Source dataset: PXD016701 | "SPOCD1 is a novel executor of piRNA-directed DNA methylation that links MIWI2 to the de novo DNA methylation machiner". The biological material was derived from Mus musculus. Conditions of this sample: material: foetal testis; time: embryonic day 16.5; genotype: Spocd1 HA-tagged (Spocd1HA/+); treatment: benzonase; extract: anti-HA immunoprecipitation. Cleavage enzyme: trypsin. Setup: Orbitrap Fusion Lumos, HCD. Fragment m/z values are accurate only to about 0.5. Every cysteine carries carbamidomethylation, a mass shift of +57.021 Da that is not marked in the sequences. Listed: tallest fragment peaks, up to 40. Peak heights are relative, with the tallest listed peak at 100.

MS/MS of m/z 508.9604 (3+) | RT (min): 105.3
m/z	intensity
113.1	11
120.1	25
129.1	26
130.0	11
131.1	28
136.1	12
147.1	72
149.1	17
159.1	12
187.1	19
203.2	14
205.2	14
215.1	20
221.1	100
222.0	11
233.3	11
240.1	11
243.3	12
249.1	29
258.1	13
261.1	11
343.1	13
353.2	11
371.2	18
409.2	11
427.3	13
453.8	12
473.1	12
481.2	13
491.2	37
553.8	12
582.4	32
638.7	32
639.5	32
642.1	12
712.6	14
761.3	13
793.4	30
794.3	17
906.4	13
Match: TFLGSLIFEKEIK
Conf.: firm
Lower-ranked matches: none
Mods: none
Elemental formula: C73H117N15O20
Calculated monoisotopic mass: 1523.8599 Da
Explained intensity: 52%
From protein: Serine/threonine-protein kinase 31 (Stk31, Q99MW1)
Residues: 164-176
Organism: Mus musculus
Order not fixed by the main ion series: S5-L6, F8-I12
Ion assignments: imm F (120.1), y1-18 (129.1), y1 (147.1), a2 (221.1), b2 (249.1), y3-18 (371.2), y7^2+ (453.8), y9^2+ (553.8), y10^2+ (582.4), y11^2+ (638.7), y12^2+ (712.6), y6 (793.4), y6 M+1 (794.3), y7 (906.4)